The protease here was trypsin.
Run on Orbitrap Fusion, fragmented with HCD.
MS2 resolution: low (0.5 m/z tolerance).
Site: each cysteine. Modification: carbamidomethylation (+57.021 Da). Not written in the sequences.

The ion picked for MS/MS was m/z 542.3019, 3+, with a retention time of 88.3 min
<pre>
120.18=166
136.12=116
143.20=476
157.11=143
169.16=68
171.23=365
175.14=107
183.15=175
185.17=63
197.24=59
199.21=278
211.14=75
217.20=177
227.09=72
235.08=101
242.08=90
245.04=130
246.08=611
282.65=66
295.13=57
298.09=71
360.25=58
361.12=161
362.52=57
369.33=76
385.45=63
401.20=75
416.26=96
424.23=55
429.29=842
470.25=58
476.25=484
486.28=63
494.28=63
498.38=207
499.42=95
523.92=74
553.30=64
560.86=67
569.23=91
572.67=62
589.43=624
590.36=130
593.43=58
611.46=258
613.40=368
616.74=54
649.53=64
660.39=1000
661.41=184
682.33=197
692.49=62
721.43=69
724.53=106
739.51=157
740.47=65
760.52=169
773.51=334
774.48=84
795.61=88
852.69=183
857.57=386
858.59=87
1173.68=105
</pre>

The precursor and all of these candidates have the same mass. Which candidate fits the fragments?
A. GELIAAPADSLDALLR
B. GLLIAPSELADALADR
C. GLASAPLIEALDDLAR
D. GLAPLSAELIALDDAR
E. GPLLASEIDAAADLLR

D; GLAPLSAELIALDDAR. Counting the matched b and y ions gives 2 for A, 4 for B, 10 for C, 14 for D and 3 for E.

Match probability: 99%
Fragment annotation: 143.20 a2 | 157.11 y1-H2O | 171.23 b2 | 175.14 y1 | 246.08 y2 | 361.12 y3 | 476.25 y4 | 589.43 y5 | 590.36 y5+i | 660.39 y6 | 661.41 y6+i | 692.49 y13(2+) | 721.43 b8-H2O | 739.51 b8 | 740.47 b8+i | 773.51 y7 | 774.48 y7+i | 852.69 b9 | 1173.68 y11